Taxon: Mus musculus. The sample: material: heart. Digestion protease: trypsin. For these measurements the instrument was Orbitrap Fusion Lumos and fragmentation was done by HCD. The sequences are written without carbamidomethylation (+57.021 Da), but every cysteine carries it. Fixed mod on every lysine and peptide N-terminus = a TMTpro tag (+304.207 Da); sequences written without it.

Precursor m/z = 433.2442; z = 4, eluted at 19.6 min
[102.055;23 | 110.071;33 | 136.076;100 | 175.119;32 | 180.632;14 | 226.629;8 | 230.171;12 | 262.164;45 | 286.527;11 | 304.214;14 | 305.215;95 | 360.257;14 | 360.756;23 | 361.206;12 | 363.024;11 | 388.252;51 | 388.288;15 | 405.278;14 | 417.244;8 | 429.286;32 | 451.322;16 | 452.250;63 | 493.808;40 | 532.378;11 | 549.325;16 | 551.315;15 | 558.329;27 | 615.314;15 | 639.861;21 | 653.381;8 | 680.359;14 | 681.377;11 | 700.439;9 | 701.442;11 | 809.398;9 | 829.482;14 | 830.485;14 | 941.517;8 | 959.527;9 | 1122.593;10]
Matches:
1. M[+15.9949]YEEHLKR | confident, 99%
Modified residues: oxidation on M1
Formula: C64[13C]14H126N16[15N]4O21S
Share of listed intensity explained: 65%
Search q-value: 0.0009
Order not shown by the fragments: none
Fragment ions: 102.055 [Imm-E], 110.071 [Imm-H], 136.076 [Imm-Y], 175.119 [y1], 286.527 [y4 3+], 304.214 [y2 2+], 305.215 [whole tag], 360.756 [y3 2+], 417.244 [precursor-CH4SO 4+], 429.286 [y4 2+], 452.250 [b1], 493.808 [y5 2+], 549.325 [y6-H2O 2+], 551.315 [b2-CH4SO], 558.329 [y6 2+], 615.314 [b2], 639.861 [y7 2+], 680.359 [b3-CH4SO], 809.398 [b4-CH4SO]